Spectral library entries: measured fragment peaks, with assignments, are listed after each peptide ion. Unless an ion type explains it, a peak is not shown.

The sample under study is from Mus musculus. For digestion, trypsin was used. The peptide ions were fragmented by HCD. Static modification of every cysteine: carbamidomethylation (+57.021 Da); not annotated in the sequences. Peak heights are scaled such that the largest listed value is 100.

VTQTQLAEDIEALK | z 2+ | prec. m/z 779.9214
101.0714 [88][Imm-Q] 129.1025 [73][y1-H2O] 130.0864 [40][y1-NH3] 147.1129 [65][y1] 173.1287 [53][a2] 183.1133 [55][b2-H2O]
201.0873 [22][AE internal] 201.1238 [49][b2] 212.1031 [55][TQ-H2O internal] 230.1139 [100][TQ internal] 260.1971 [33][y2] 311.1718 [33][b3-H2O]
331.1612 [21][TQT internal] 331.2343 [50][y3] 412.2197 [24][b4-H2O] 429.1985 [31][LAED internal] 460.2767 [34][y4] 573.3621 [34][y5]
688.3879 [23][y6] 817.4275 [26][y7] 888.4672 [89][y8] 1001.5533 [37][y9] 1112.5826 [20][y10-NH3] 1230.6542 [29][y11]
Confidence: 0.99

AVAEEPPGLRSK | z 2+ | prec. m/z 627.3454
129.1025 [15][y1-H2O] 143.1179 [47][a2] 147.1128 [8][y1] 171.1127 [45][b2] 173.0922 [6][AE-CO internal] 201.0871 [24][AE internal]
242.1496 [24][b3] 330.1295 [16][AEE internal] 377.7317 [26][y7++] 657.4025 [22][y6] 736.4501 [6][y7-H2O] 737.4355 [7][y7-NH3]
754.4575 [100][y7] 865.4840 [5][y8-H2O] 883.4967 [10][y8] 1083.5756 [18][y10]
Confidence: 0.99